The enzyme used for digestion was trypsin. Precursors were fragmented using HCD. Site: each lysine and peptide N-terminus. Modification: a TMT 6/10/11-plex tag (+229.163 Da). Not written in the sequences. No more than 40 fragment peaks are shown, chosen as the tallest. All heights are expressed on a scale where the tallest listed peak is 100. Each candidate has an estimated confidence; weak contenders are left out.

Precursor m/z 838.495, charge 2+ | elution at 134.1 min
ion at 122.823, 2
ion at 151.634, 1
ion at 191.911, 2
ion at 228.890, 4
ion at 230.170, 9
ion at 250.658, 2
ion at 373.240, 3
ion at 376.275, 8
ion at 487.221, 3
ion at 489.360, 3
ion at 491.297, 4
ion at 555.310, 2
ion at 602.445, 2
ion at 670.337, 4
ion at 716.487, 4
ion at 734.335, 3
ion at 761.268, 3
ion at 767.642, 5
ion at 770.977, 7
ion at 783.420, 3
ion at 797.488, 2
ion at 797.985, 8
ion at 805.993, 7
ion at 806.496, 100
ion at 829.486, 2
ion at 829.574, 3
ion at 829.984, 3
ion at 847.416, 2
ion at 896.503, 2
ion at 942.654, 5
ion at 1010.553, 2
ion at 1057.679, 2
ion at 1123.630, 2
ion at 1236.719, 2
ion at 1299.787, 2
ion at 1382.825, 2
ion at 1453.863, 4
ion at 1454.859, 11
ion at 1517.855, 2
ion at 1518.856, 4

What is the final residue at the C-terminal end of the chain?
Lysine, symbol K.

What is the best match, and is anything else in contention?
M[Oxidation]NQDLLNLLK, probability 0.99

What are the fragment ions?
376.275  y1
489.360  y2
602.445  y3
716.487  y4
829.574  y5
942.654  y6
1057.679  y7
1299.787  y9
734.335  b4
847.416  b5
555.310  b3-CH4SO
670.337  b4-CH4SO
783.420  b5-CH4SO
896.503  b6-CH4SO
1010.553  b7-CH4SO
1123.630  b8-CH4SO
1236.719  b9-CH4SO
806.496  p-CH4SO²⁺
829.486  p-H2O²⁺
829.984  p-NH3²⁺
230.170  intact tag

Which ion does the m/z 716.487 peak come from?
mz=716.487; ion=y4; description=the last 4 residues (NLLK), charge 1+

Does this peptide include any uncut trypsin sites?
None.

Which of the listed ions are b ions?
b4 and b5.